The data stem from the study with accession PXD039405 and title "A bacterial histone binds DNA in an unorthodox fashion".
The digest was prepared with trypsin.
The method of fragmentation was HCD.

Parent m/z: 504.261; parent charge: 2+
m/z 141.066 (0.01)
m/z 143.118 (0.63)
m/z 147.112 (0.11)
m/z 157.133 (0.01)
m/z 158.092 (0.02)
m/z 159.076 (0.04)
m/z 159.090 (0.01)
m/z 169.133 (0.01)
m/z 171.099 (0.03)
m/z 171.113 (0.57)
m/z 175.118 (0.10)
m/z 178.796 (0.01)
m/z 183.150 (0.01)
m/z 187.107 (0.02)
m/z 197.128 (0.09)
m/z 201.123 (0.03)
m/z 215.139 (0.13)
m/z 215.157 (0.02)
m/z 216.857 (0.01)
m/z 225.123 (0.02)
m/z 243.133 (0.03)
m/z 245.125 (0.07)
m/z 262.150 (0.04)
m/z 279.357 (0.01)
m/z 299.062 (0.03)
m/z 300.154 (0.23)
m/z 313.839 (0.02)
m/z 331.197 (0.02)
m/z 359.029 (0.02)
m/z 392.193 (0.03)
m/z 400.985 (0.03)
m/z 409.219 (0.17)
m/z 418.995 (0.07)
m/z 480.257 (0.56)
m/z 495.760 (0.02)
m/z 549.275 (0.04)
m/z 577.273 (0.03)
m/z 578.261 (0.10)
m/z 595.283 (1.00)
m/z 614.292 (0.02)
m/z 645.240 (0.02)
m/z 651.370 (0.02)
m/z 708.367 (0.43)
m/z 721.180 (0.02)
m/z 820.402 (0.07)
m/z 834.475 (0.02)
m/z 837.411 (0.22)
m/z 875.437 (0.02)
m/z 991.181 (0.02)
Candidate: GLEIDAFSR, 99%
Elemental formula: C44H70N12O15 | Calculated monoisotopic mass: 1006.5084 Da | Cleavages seen: 7 of 8 | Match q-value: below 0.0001 | From protein: Malate dehydrogenase (mdh, P61973)
Interpreted peaks:
a2 143.118
y1-NH3 158.092
b2 171.113
y1 175.118
internal LE-CO 215.139
internal LE-H2O 225.123
internal LE 243.133
y2-NH3 245.125
y2 262.150
b3 300.154
y3-NH3 392.193
y3 409.219
y4 480.257
y5-H2O 577.273
y5-NH3 578.261
y5 595.283
y6 708.367
y7 837.411